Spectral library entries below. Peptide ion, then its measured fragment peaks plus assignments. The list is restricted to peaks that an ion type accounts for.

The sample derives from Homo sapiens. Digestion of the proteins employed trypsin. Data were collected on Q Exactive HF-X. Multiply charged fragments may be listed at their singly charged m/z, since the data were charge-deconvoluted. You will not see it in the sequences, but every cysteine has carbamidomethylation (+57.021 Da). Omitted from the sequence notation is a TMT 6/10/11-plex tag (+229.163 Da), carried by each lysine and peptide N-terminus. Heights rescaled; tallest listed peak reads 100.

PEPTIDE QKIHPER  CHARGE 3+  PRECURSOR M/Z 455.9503
102.055; 10% immonium E / 110.072; 85% immonium H / 112.087; 9% immonium R-17 / 158.093; 10% y1-17 / 175.120; 100% y1 / 230.171; 84% tag ion /
358.230; 9% b1 / 358.248; 12% b2(2+) / 384.189; 8% y3-17 / 401.216; 15% y3 / 414.790; 13% b3(2+) / 483.319; 22% b4(2+) /
1365.841; 84% prec
Certainty: 0.98

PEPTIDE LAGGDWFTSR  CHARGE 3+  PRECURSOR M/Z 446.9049
120.081; 57% immonium F / 158.093; 11% y1-17 / 159.092; 100% immonium W / 175.119; 27% y1 / 230.171; 50% tag ion / 245.125; 10% y2-17 /
262.152; 13% y2 / 315.260; 12% a1 / 343.255; 27% b1 / 345.189; 4% y3-18 / 346.173; 4% y3-17 / 363.199; 47% y3 /
414.292; 15% b2 / 471.314; 16% b3 / 492.258; 7% y4-18 / 510.268; 44% y4 / 528.336; 17% b4 / 643.363; 70% b5
Certainty: 0.99